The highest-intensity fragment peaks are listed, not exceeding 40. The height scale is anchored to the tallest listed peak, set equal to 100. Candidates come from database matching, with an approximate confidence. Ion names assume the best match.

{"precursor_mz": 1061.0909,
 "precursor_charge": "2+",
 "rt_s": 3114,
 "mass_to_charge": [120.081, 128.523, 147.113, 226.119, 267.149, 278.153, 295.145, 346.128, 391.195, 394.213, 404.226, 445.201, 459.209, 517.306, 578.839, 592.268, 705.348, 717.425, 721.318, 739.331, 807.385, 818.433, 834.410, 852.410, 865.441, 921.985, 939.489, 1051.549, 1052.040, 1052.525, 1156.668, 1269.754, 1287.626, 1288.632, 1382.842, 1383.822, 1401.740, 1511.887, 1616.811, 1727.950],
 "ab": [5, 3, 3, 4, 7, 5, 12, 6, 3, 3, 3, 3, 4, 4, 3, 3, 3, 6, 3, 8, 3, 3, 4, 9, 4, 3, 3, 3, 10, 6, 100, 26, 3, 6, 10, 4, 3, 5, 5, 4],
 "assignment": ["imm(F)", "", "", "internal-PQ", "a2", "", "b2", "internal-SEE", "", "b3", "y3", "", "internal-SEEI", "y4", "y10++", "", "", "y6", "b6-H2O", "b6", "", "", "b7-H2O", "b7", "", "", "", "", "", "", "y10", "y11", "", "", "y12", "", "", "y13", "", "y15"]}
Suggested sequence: FFVSEEILPQTLSLLQTR
Est. probability: 99%
Calculated mass: 2120.1518 Da; Precursor mass error: +7.3 ppm; Explained intensity: 75%; Cleavages seen: 9 of 17; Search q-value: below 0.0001

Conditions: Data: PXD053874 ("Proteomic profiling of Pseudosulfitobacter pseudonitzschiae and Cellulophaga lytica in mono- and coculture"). Organisms in this study: Cellulophaga lytica and Pseudosulfitobacter pseudonitzschiae. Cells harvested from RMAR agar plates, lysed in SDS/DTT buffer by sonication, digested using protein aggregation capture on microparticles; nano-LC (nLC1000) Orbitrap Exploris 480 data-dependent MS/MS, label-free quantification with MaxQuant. Experimental condition: material: cells from agar colonies; medium: RMAR agar (1.2% agar). Proteins were subjected to digestion with trypsin. Fragmentation was carried out by HCD, with Orbitrap Exploris 480 as the instrument.